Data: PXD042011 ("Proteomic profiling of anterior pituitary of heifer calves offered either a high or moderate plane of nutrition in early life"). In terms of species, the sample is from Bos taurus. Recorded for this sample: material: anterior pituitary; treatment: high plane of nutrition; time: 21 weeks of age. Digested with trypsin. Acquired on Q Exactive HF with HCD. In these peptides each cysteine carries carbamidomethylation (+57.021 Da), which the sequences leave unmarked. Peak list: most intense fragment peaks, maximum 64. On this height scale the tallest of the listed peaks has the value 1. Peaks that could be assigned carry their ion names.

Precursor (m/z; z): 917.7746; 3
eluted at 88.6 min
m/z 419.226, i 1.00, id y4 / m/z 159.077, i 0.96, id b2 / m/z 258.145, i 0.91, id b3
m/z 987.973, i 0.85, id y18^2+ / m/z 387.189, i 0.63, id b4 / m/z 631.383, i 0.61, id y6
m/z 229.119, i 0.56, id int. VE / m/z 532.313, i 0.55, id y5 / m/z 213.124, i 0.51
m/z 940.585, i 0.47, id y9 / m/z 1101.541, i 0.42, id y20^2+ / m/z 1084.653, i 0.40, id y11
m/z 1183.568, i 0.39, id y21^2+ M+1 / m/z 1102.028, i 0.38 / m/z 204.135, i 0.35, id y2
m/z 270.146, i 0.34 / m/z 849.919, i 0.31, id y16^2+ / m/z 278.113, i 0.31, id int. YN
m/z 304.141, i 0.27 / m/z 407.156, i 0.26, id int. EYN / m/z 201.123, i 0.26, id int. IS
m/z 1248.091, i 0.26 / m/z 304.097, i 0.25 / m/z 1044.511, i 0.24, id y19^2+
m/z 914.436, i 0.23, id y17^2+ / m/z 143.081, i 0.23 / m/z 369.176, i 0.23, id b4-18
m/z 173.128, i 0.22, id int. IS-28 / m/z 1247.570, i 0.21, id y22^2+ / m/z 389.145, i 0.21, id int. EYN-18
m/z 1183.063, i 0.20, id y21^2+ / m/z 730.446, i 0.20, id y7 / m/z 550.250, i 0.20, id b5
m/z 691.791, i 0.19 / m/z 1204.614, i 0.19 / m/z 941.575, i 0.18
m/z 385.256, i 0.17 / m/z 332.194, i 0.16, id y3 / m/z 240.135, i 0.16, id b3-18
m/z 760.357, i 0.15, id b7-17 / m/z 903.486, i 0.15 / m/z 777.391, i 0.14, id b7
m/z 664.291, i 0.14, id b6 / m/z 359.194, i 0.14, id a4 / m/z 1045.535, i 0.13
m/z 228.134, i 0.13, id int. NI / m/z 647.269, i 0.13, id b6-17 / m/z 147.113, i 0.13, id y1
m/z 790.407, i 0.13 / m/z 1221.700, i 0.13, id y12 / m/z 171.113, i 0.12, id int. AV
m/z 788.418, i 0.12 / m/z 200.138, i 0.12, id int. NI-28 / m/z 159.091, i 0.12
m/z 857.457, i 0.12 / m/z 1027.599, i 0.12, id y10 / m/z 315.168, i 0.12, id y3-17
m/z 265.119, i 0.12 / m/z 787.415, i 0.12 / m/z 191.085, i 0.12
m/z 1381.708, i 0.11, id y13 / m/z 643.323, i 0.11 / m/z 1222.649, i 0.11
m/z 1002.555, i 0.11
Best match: SAVEYNIFEGMECHGSPLVVISQGK
Confidence in the match: 99%
Mods: only the fixed ones
Elemental formula: C120H187N31O39S2
Theoretical neutral mass: 2750.3044 Da
Precursor error: -0.9 ppm
Intensity explained: 75%
Backbone bonds with an ion: 20 of 24
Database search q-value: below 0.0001
Source protein: Dihydropyrimidinase-related protein 1 (CRMP1, A0AAA9TEG5)
Observed mass: 2750.302 Da
Order taken from the database: S1-A2, G10-E12, P17-L18